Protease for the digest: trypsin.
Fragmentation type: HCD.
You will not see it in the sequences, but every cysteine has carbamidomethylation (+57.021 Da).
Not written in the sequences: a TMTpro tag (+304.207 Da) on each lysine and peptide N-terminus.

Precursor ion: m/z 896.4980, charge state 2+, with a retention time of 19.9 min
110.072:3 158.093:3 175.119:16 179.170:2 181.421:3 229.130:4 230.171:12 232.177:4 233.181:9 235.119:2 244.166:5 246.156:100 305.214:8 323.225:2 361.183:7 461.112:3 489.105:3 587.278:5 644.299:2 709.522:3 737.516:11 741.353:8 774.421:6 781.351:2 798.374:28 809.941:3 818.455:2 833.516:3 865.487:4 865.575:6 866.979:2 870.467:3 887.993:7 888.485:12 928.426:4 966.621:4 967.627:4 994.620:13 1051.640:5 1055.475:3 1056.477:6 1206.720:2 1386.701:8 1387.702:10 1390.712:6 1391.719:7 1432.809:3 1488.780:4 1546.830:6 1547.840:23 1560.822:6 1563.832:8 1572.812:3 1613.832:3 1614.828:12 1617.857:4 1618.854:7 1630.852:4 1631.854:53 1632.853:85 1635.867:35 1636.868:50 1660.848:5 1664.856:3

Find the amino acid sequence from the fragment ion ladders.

A precursor at m/z 896.4980 with charge 2+ means a neutral mass of 1790.981 Da.

y ions, from the C-terminus, starting at water plus a proton (19.018):
y1 175.119: +156.101 = R
y2 246.156: +71.037 = A
y3 361.183: +115.027 = D
y5 587.278: +226.095 = a gap consistent with E + P
y6 644.299: +57.021 = G
y7 741.353: +97.054 = P
y8 798.374: +57.021 = G
y10 1055.475: +257.101 = a gap consistent with A + W, or C(+57.02) + P, or E + Q
From the final y ion to the whole peptide (MH+): 736.51 = K(+304.21) with the terminal +304.21

b ladder as read from the N-terminus, with a proton (1.007) as the base:
b1 737.516: +736.509 = K(+304.21) with the terminal +304.21
b2 865.575: +128.059 = Q
b3 994.620: +129.045 = E
b4 1051.640: +57.020 = G
b ion 1546.830: +495.190 = a gap (residues unknown)
What is left from the last b ion to MH+ less water: 227.15 = a gap consistent with A + R

Partial sequence: KQEGPG<226.095>DAR.

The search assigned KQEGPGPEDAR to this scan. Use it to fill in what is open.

PE weighs 226.095, for the gap of 226.095.
Peptide mass: 1790.977 Da (calculated).

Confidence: 99%
Labelled peaks: 158.093 is y1-NH3 | 175.119 is y1 | 229.130 is y2-NH3 | 246.156 is y2 | 305.214 is tag ion | 361.183 is y3 | 587.278 is y5 | 644.299 is y6 | 709.522 is a1 | 737.516 is b1 | 741.353 is y7 | 781.351 is y8-NH3 | 798.374 is y8 | 865.575 is b2 | 966.621 is a3 | 967.627 is a3 isotope | 994.620 is b3 | 1051.640 is b4 | 1055.475 is y10 | 1546.830 is b9